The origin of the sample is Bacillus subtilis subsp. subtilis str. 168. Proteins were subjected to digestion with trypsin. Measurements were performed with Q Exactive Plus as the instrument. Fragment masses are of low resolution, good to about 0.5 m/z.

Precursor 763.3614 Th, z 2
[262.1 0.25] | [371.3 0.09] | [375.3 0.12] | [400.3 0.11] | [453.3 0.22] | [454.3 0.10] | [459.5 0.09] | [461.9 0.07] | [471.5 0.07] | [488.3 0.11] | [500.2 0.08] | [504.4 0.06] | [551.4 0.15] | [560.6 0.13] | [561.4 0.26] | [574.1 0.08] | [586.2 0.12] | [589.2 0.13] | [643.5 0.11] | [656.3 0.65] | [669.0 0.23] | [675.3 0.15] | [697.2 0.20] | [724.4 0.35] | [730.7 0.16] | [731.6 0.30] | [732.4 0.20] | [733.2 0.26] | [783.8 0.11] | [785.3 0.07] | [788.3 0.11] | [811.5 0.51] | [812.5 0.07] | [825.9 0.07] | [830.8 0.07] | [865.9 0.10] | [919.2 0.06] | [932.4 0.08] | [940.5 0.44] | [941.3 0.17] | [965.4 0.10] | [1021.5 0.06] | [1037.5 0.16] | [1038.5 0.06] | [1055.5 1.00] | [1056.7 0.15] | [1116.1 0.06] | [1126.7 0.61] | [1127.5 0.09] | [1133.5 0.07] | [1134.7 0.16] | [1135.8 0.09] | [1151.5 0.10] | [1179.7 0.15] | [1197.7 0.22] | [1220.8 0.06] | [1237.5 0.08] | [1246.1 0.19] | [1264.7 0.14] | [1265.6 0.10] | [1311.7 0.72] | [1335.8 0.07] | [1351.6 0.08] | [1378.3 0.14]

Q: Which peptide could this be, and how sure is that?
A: {"TINAADESYDALSR": "99%"}

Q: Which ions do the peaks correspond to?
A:
mz,ion
262.1,y2
375.3,y3
400.3,b4
453.3,b5-H2O
461.9,y8-H2O++
471.5,b5
561.4,y5
656.3,y12++
724.4,y6
811.5,y7
812.5,y7 isotope
940.5,y8
941.3,y8 isotope
1055.5,y9
1056.7,y9 isotope
1126.7,y10
1127.5,y10 isotope
1133.5,b11-H2O
1151.5,b11
1179.7,y11-H2O
1197.7,y11
1264.7,b12
1265.6,b12 isotope
1311.7,y12
1351.6,b13

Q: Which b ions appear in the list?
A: b4, b5, b11, b12 and b13.

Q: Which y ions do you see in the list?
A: y2, y3, y5, y6, y7, y8, y9, y10, y11 and y12.

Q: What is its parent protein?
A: Polyisoprenyl-teichoic acid--peptidoglycan teichoic acid transferase TagV (tagV, P96499), residues 46 to 59.

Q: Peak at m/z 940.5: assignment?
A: You are looking at y8 at m/z 940.5, which corresponds to the last 8 residues (ESYDALSR), charge 1+.